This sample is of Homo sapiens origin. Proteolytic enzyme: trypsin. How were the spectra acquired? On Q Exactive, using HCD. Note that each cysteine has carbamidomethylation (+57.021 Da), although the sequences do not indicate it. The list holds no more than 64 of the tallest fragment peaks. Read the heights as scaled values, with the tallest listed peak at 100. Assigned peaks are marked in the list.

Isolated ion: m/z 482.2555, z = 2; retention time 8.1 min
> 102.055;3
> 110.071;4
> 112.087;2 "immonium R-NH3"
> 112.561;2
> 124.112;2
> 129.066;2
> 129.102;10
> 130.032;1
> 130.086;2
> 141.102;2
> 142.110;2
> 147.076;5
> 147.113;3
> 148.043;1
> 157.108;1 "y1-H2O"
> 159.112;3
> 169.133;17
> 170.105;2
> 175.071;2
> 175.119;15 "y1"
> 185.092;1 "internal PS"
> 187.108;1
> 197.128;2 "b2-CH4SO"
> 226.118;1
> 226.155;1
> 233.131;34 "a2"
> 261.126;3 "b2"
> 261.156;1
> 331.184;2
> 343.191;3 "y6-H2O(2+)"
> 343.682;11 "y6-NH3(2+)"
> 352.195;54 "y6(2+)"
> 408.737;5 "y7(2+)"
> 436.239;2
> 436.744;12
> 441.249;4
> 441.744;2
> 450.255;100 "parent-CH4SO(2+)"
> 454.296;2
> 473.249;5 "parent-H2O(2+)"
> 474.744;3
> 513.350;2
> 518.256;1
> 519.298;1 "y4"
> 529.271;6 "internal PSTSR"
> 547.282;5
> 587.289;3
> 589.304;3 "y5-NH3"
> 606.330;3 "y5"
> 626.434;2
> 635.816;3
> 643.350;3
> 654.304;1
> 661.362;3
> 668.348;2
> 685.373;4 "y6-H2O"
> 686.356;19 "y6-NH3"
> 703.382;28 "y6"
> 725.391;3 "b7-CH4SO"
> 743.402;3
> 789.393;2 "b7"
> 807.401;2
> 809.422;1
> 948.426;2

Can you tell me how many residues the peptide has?
The peptide has 8 residues.

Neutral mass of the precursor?
Multiplying (m/z − 1.00728) by 2 gives a neutral mass of 962.496 Da.

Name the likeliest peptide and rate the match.
M(+15.99)LPSTSRR (confidence 99%)

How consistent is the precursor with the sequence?
Using the theoretical m/z of 482.2557, one obtains an error of -0.3 ppm.

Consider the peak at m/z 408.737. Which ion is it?
Ion: y7(2+). m/z: 408.737. Corresponds to the last 7 residues (LPSTSRR), charge 2+.